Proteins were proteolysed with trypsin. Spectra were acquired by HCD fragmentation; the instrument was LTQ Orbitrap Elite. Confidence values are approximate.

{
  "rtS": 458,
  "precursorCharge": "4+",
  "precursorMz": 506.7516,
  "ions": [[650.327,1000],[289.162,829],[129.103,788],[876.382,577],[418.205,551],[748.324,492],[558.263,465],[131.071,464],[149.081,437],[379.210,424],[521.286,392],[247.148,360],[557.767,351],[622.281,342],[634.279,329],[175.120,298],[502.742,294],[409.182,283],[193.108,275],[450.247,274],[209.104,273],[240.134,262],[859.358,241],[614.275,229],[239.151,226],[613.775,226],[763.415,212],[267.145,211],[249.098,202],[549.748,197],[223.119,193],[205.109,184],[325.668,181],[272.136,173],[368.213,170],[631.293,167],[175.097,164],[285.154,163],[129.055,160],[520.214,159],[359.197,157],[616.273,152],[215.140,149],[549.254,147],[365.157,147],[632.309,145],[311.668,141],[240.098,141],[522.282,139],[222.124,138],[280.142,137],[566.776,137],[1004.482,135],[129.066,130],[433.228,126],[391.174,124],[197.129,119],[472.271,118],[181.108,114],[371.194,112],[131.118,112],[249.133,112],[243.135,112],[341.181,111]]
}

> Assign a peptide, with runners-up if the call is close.
#1 LQHAAELEQKQNESENR (very high, 99%)

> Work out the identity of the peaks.
175.120: y1
181.108: HA-CO internal
209.104: HA internal
215.140: EL-CO internal
243.135: EL internal
272.136: y2-NH3
280.142: HAA internal
289.162: y2
325.668: b6++
371.194: LEQ internal
379.210: b3
409.182: HAAE internal
418.205: y3
450.247: b4
502.742: y8++
521.286: b5
557.767: y9-H2O++
558.263: y9-NH3++
566.776: y9++
616.273: y5-H2O
631.293: y10++
634.279: y5
650.327: b6
748.324: y6
763.415: b7
859.358: y7-NH3
876.382: y7
1004.482: y8